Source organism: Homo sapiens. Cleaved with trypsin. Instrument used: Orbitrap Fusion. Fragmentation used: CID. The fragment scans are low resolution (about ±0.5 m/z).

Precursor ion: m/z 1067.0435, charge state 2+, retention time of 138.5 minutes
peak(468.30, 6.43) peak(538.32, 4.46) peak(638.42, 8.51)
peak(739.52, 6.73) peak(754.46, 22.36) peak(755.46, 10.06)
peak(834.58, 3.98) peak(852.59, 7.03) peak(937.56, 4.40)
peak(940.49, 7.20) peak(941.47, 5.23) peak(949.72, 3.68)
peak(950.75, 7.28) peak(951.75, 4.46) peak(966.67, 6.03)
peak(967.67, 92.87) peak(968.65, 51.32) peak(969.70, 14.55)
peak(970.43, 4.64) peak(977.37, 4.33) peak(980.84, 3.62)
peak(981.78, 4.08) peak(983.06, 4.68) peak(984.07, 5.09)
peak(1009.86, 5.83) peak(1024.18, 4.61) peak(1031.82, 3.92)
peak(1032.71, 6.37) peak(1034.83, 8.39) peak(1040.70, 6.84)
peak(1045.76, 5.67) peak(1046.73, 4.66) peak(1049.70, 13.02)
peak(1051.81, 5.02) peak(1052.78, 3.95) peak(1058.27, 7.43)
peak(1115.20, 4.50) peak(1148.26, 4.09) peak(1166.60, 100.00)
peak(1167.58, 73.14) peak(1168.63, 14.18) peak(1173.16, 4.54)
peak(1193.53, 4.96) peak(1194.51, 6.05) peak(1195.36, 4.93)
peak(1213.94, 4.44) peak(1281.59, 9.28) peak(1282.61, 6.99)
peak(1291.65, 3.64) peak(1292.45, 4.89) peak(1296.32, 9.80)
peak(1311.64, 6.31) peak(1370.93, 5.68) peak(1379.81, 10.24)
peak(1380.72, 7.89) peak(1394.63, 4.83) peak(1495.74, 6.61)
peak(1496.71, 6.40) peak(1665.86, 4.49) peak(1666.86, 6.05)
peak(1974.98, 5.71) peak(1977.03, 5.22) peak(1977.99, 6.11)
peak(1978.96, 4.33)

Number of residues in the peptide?
Its length is 16 residues.

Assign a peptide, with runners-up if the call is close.
[TMTpro]-YGLTLDPEADSEYLSR
Estimated confidence: 99%

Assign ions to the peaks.
468.30: b1, 538.32: y4, 638.42: b3, 739.52: b4, 754.46: y6, 755.46: y6 isotope, 834.58: b5-H2O, 852.59: b5, 940.49: y8, 941.47: y8 isotope, 949.72: b6-H2O, 967.67: b6, 968.65: b6 isotope, 1058.27: parent-H2O++, 1166.60: y10, 1167.58: y10 isotope, 1281.59: y11, 1282.61: y11 isotope, 1379.81: b10, 1380.72: b10 isotope, 1394.63: y12, 1495.74: y13, 1496.71: y13 isotope, 1665.86: y15

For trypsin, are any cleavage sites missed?
Zero missed sites.

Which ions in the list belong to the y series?
y4, y6, y8, y10, y11, y12, y13 and y15.